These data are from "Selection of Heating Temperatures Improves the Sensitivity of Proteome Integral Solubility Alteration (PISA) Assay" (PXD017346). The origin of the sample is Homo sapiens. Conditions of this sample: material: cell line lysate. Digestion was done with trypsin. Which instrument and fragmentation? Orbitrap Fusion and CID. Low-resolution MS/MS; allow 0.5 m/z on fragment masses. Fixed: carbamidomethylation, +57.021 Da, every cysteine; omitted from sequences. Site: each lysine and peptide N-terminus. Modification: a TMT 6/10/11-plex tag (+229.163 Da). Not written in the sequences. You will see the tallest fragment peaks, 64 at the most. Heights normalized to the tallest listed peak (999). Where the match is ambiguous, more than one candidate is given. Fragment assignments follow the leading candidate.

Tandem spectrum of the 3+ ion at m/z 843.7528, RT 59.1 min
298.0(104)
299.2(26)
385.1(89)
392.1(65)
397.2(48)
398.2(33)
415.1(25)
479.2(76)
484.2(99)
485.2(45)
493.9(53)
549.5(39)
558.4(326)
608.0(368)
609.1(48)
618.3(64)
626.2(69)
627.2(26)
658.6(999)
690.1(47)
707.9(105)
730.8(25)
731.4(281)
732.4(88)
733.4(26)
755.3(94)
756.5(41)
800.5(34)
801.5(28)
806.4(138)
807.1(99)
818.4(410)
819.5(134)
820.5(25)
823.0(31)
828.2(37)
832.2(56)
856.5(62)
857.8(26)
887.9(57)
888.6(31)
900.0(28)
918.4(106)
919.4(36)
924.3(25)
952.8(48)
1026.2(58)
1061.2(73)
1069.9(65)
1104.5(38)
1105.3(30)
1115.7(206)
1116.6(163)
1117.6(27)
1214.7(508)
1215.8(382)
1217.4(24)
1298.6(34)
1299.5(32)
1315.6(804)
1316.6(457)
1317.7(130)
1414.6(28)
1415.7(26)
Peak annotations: 392.1: y3, 479.2: y4, 558.4: b8 2+, 608.0: b9 2+, 618.3: b3, 626.2: y5, 627.2: y5 iso1, 658.6: y10 2+, 707.9: y11 2+, 731.4: b4, 732.4: b4 iso1, 755.3: y6, 800.5: b5-H2O, 806.4: b12 2+, 818.4: b5, 819.5: b5 iso1, 856.5: y14 2+, 900.0: y15 2+, 918.4: y7, 919.4: y7 iso1, 1026.2: b15 2+, 1104.5: y8, 1105.3: y8 iso1, 1115.7: b8, 1116.6: b8 iso1, 1214.7: b9, 1215.8: b9 iso1, 1315.6: y10, 1316.6: y10 iso1, 1414.6: y11, 1415.7: y11 iso1
What it could be:
- QFLLSPAEVPNWYEFSGCR, 99%
Modifications: only the fixed ones
Chemical formula: C114[13C]4H170N27[15N]O32S
Calculated mass: 2528.2361 Da
Precursor mass error: +0.2 ppm
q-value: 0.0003
Species: Homo sapiens
Neutral mass: 2528.237 Da
Residues the ladder does not order: Q1-L3, P6-E8, P10-N11, G17-R19